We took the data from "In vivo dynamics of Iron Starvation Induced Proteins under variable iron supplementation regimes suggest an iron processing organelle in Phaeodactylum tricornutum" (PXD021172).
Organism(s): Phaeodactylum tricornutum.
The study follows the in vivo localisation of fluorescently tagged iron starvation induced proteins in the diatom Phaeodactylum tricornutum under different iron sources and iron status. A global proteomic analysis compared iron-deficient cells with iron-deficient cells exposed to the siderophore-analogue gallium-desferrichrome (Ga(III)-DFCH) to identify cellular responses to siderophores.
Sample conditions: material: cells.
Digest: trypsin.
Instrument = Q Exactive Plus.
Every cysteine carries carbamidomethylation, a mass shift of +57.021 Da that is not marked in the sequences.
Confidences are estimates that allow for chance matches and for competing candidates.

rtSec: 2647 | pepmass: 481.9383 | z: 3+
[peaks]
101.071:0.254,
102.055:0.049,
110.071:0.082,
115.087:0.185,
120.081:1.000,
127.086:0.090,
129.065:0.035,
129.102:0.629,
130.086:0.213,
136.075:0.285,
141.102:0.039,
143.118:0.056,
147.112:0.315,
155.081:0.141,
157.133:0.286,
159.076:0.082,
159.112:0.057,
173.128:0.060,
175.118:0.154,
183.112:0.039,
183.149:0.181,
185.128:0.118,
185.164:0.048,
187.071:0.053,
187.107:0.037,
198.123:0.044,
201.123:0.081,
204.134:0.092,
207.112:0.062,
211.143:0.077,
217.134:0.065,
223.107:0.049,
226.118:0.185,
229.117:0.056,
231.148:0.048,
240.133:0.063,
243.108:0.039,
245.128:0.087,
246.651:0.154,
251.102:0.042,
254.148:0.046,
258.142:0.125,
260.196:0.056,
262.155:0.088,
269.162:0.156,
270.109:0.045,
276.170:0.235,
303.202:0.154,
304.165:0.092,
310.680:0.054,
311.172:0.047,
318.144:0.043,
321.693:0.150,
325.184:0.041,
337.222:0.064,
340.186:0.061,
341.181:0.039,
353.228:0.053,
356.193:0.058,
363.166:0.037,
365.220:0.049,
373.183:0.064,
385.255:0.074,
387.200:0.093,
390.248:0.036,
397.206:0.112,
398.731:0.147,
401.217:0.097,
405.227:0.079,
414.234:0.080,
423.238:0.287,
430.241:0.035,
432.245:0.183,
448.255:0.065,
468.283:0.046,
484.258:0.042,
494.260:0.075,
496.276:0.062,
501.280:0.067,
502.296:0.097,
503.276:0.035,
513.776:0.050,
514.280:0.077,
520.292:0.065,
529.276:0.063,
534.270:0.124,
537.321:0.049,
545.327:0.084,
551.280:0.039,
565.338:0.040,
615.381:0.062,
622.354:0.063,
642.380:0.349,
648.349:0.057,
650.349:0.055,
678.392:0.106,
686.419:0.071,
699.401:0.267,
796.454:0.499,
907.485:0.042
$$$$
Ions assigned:
101.071  immonium Q
102.055  immonium E
120.081  immonium F
129.102  y(1)-H2O+
130.086  y(1)-NH3+
147.112  y(1)+
276.170  b(2)+
303.202  y(3)+
321.693  y(6)++
340.186  internal-PIE
365.220  internal-PGPI
373.183  internal-FPQ
397.206  internal-GPIE
398.731  y(8)++
405.227  b(3)-H2O+
414.234  y(4)-H2O+
423.238  b(3)+
432.245  y(4)+
494.260  internal-PGPIE
496.276  internal-PIEGV
501.280  internal-KFPQ
520.292  b(4)+
545.327  y(5)+
551.280  internal-PGPIEG
642.380  y(6)+
648.349  b(5)+
699.401  y(7)+
796.454  y(8)+
907.485  y(9)-NH3+
Proposed sequence: FKFPQPGPIEGVK
Confidence: very high, 99%
Modifications: none
Formula: C70H106N16O17
Calculated monoisotopic mass: 1442.7922 Da
Intensity explained: 50%
Backbone bonds with an ion: 10 of 12
Order not fixed by the main ion series: F1-K2, G11-V12